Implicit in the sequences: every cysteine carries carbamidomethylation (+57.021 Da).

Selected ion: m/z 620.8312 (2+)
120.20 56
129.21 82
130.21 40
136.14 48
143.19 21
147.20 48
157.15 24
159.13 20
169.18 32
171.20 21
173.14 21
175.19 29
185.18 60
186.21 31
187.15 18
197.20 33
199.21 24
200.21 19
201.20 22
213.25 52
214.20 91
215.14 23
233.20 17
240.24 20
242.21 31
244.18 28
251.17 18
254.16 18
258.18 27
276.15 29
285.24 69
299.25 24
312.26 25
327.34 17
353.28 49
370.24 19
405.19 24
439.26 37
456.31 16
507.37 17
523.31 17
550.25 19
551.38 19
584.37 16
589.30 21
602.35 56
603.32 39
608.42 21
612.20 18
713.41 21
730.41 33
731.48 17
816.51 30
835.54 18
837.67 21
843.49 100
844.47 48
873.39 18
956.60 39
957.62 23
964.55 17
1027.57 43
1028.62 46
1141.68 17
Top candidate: VNAILQYYEK (0.99)
Modified residues: none; Chemical formula: C58H89N13O17; Mass error: -1.7 ppm; Explained intensity: 44%; Bonds covered: 9 of 9; Taxon: Exaiptasia diaphana; Neutral mass: 1239.648 Da; Order not fixed by the main ion series: none
Assignments:
129.21  y1-H2O
136.14  Y immonium
147.20  y1
197.20  b2-NH3
214.20  b2
258.18  y2-H2O
276.15  y2
285.24  b3
370.24  a4
439.26  y3
584.37  y4-H2O
602.35  y4
713.41  y5-NH3
730.41  y5
731.48  y5 13C
843.49  y6
844.47  y6 13C
956.60  y7
957.62  y7 13C
1027.57  y8
1141.68  y9

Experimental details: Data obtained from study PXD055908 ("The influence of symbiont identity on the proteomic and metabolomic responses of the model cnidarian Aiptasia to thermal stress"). Sample species: Exaiptasia diaphana. Conditions of this sample: material: host tissue fraction (symbionts removed). Cleavage enzyme: trypsin. Instrument: Orbitrap Fusion Lumos, HCD. Low-resolution MS/MS; allow 0.5 m/z on fragment masses.